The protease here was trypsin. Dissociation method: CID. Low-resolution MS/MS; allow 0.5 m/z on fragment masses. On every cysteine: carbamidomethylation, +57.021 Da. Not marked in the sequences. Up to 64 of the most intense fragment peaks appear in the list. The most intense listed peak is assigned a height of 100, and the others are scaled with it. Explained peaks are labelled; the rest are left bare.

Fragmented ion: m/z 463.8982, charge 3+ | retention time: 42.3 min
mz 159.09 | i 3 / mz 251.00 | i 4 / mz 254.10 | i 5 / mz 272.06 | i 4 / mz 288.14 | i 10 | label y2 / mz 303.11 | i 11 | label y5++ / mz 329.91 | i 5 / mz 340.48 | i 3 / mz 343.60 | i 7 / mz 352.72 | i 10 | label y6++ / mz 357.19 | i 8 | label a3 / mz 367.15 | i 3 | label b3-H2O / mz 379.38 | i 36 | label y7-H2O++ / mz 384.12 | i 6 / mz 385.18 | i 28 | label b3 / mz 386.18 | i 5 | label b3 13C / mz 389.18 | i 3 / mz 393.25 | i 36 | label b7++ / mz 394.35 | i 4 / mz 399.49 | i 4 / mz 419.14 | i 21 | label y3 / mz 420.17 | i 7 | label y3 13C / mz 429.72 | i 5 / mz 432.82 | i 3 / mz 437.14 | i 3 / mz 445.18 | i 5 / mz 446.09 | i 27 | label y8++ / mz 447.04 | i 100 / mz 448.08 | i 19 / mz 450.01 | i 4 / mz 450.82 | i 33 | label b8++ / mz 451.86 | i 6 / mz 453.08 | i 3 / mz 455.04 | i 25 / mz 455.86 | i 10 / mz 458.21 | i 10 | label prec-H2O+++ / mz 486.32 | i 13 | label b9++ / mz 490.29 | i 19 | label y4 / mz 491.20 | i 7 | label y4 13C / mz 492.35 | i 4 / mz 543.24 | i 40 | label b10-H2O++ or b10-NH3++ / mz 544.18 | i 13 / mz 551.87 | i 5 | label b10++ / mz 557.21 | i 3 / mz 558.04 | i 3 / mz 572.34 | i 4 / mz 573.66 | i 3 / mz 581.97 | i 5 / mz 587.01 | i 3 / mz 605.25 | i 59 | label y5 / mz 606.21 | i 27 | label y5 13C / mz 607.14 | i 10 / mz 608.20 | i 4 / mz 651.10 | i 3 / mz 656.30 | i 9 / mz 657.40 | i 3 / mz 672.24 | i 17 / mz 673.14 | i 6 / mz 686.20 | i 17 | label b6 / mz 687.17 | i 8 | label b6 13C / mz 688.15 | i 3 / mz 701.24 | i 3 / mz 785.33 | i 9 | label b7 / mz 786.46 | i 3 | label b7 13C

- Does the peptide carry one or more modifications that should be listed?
  No, none.

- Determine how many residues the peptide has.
  The peptide has 12 residues.

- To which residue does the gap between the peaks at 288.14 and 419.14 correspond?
  The interval measures 131.00 and matches methionine (M), residue mass 131.04.

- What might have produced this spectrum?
  IDRDDAVDAMLR (confidence 0.99)

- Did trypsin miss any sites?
  The enzyme failed to cut after R3, giving a count of 1.